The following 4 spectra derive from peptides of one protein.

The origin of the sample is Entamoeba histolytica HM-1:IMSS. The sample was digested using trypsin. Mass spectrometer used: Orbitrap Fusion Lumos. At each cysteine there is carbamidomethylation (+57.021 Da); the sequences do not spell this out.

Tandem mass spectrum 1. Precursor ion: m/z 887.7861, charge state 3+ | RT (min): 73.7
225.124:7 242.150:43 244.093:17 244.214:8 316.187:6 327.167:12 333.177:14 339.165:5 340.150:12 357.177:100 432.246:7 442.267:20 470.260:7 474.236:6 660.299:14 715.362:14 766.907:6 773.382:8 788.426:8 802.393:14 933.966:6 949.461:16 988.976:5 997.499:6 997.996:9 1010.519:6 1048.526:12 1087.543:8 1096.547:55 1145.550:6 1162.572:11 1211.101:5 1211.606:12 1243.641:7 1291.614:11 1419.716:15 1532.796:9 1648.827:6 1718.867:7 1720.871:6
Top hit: LQDIPTQFADIKENVFSGPEVGEK
Conf.: 99%
Marked peaks:
225.124 7 b2-NH3
242.150 43 b2
244.093 17 int(QD)
244.214 8 n/a
316.187 6 n/a
327.167 12 int(PTQ)
333.177 14 y3
339.165 5 b3-H2O
340.150 12 b3-NH3
357.177 100 b3
432.246 7 y4
442.267 20 a4
470.260 7 b4
474.236 6 int(PTQF)
660.299 14 int(PTQFAD)
715.362 14 y7
766.907 6 y14++
773.382 8 n/a
788.426 8 n/a
802.393 14 y8
933.966 6 n/a
949.461 16 y9
988.976 5 y18-NH3++
997.499 6 y18++
997.996 9 y18++ iso1
1010.519 6 n/a
1048.526 12 y10
1087.543 8 y20-H2O++
1096.547 55 y20++
1145.550 6 y11-NH3
1162.572 11 y11
1211.101 5 n/a
1211.606 12 n/a
1243.641 7 n/a
1291.614 11 y12
1419.716 15 y13
1532.796 9 y14
1648.827 6 n/a
1718.867 7 y16
1720.871 6 n/a

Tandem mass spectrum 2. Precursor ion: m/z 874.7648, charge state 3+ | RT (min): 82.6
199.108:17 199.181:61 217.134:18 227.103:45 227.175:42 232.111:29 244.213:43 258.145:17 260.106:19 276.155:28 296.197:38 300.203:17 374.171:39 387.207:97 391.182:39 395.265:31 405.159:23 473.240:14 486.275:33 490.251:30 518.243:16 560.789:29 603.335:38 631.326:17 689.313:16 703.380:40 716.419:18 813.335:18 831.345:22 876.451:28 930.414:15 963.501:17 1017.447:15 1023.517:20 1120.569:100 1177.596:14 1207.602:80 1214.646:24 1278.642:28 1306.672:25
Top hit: LICVPTTSGNGSEVSPFCILVDEK
Conf.: 99%
Marked peaks:
199.108 17 int(PT)
199.181 61 a2
217.134 18 n/a
227.103 45 n/a
227.175 42 b2
232.111 29 int(CV-CO)
244.213 43 n/a
258.145 17 y2-H2O
260.106 19 int(CV)
276.155 28 y2
296.197 38 n/a
300.203 17 n/a
374.171 39 n/a
387.207 97 b3
391.182 39 y3
395.265 31 n/a
405.159 23 int(PFC)
473.240 14 n/a
486.275 33 b4
490.251 30 y4
518.243 16 int(PFCI)
560.789 29 y9++
603.335 38 y5
631.326 17 int(PFCIL)
689.313 16 n/a
703.380 40 n/a
716.419 18 y6
813.335 18 n/a
831.345 22 n/a
876.451 28 y7
930.414 15 n/a
963.501 17 n/a
1017.447 15 n/a
1023.517 20 y8
1120.569 100 y9
1177.596 14 n/a
1207.602 80 y10
1214.646 24 n/a
1278.642 28 n/a
1306.672 25 y11

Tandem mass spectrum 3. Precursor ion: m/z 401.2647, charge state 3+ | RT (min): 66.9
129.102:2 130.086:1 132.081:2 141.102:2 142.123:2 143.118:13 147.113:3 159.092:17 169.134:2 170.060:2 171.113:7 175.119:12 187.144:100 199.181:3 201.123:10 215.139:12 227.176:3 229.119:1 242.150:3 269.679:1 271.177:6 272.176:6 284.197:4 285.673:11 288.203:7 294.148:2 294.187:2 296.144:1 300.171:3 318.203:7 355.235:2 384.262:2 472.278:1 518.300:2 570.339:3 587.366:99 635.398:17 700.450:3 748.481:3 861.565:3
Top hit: VAGILLPHIIR
Conf.: 99%
Marked peaks:
129.102 2 n/a
130.086 1 n/a
132.081 2 n/a
141.102 2 n/a
142.123 2 n/a
143.118 13 a2
147.113 3 n/a
159.092 17 n/a
169.134 2 n/a
170.060 2 n/a
171.113 7 b2
175.119 12 y1
187.144 100 n/a
199.181 3 n/a
201.123 10 n/a
215.139 12 n/a
227.176 3 n/a
229.119 1 n/a
242.150 3 int(AGI)
269.679 1 y4++
271.177 6 y2-NH3
272.176 6 n/a
284.197 4 int(GIL)
285.673 11 n/a
288.203 7 y2
294.148 2 n/a
294.187 2 n/a
296.144 1 n/a
300.171 3 n/a
318.203 7 y5++
355.235 2 int(AGIL)
384.262 2 y3-NH3
472.278 1 n/a
518.300 2 n/a
570.339 3 n/a
587.366 99 n/a
635.398 17 y5
700.450 3 n/a
748.481 3 y6
861.565 3 y7

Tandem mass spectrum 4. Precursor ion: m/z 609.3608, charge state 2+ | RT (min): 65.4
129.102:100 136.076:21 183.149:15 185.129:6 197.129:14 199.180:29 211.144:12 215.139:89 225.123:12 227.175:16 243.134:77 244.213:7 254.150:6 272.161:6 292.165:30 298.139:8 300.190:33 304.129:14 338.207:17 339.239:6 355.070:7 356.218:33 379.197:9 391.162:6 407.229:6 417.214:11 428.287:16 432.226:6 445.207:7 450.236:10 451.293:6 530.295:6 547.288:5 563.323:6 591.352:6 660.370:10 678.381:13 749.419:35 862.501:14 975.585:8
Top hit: EILIASYKPIA
Conf.: 99%
Marked peaks:
129.102 100 n/a
136.076 21 Imm-Y
183.149 15 int(PI-CO)
185.129 6 y2-H2O
197.129 14 n/a
199.180 29 int(IL-CO)
211.144 12 int(PI)
215.139 89 a2
225.123 12 b2-H2O
227.175 16 int(IL)
243.134 77 b2
244.213 7 n/a
254.150 6 int(IAS-H2O)
272.161 6 int(IAS)
292.165 30 int(YK)
298.139 8 n/a
300.190 33 y3
304.129 14 n/a
338.207 17 b3-H2O
339.239 6 int(KPI)
355.070 7 n/a
356.218 33 b3
379.197 9 int(SYK)
391.162 6 n/a
407.229 6 n/a
417.214 11 n/a
428.287 16 y4
432.226 6 n/a
445.207 7 n/a
450.236 10 int(ASYK)
451.293 6 b4-H2O
530.295 6 n/a
547.288 5 n/a
563.323 6 n/a
591.352 6 y5
660.370 10 y6-H2O
678.381 13 y6
749.419 35 y7
862.501 14 y8
975.585 8 y9

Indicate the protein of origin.
Alcohol dehydrogenase, putative (EHI_166490, C4M7F5).

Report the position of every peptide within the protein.
LQDIPTQFADIKENVFSGPEVGEK (129-152), LICVPTTSGNGSEVSPFCILVDEK (155-178), VAGILLPHIIR (300-310), EILIASYKPIA (409-419).

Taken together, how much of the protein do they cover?
Coverage: 70 of 419 residues, 17%.